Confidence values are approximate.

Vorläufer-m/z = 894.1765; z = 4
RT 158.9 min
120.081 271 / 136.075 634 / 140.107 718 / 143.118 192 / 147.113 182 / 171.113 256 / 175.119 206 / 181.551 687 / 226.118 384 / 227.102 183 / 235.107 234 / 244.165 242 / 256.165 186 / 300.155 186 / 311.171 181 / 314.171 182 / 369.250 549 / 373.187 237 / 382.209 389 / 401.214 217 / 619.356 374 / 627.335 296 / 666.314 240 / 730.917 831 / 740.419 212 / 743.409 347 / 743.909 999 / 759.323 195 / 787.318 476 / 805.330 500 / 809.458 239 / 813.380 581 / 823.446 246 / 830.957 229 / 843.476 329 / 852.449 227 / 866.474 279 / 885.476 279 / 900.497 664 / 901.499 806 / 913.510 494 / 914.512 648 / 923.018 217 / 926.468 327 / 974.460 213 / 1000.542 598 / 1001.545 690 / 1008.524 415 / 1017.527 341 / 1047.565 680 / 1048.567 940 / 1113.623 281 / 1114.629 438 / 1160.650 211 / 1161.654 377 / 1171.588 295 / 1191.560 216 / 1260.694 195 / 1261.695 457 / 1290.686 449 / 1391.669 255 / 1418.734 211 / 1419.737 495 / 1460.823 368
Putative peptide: AAAPAPEEEMDEC[+57.0215]EQALAAEPK[+56.0262]AK[+56.0262]DPFAHLPK (35%)
Peak annotations: y1 147.11 | y2 244.17 | y12 1460.82 | y12 2+ 730.92 | y14 2+ 830.96 | y15 2+ 866.47 | y16 2+ 923.02 | b4 311.17 | b5 382.21 | immonium F 120.08

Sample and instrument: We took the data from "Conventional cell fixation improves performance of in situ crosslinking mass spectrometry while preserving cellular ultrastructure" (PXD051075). Organisms in this study: Escherichia coli and Homo sapiens. The sample was digested using trypsin. Spectra from Orbitrap Eclipse, fragmentation method HCD.